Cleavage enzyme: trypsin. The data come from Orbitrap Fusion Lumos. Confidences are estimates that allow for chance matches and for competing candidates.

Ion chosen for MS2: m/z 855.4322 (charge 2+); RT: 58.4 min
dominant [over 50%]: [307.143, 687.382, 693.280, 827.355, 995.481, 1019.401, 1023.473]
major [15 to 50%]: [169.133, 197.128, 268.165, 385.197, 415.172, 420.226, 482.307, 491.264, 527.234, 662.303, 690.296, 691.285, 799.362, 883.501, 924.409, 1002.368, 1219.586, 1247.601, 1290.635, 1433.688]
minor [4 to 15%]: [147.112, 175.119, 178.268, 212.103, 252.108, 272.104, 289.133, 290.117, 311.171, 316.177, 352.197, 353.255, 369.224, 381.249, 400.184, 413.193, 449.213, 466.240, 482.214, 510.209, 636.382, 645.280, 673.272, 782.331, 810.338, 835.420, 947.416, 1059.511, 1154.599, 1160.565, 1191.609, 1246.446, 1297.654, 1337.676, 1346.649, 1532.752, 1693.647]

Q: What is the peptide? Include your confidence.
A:
  FGAHNYHPVPVALC[Carbamidomethyl]K: 0.99

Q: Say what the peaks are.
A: y1 = 147.112; y2 = 307.143; y3 = 420.226; y4 = 491.264; y6 = 687.382; y8 = 883.501; b4 = 413.193; b5 = 527.234; b6 = 690.296; b7 = 827.355; b8 = 924.409; b9 = 1023.473; b11 = 1219.586; b12 = 1290.635; y2-H2O = 289.133; y2-NH3 = 290.117; b5-NH3 = 510.209; b6-NH3 = 673.272; a4 = 385.197; a6 = 662.303; a7 = 799.362; a9 = 995.481; a11 = 1191.609; internal-PV-CO = 169.133; internal-PV = 197.128; internal-HN = 252.108; internal-PVA = 268.165; internal-PVAL = 381.249; internal-HNY = 415.172
Likely co-fragmented peptide: MSGEC[Carbamidomethyl]APNVSVSVSTSHTTISGGGSR, 3+, precursor 855.73. Ions: y1 = 175.119; y9 = 835.420; y11 = 1059.511; y12 = 1160.565; y13 = 1247.601; y15 = 1433.688; y16 = 1532.752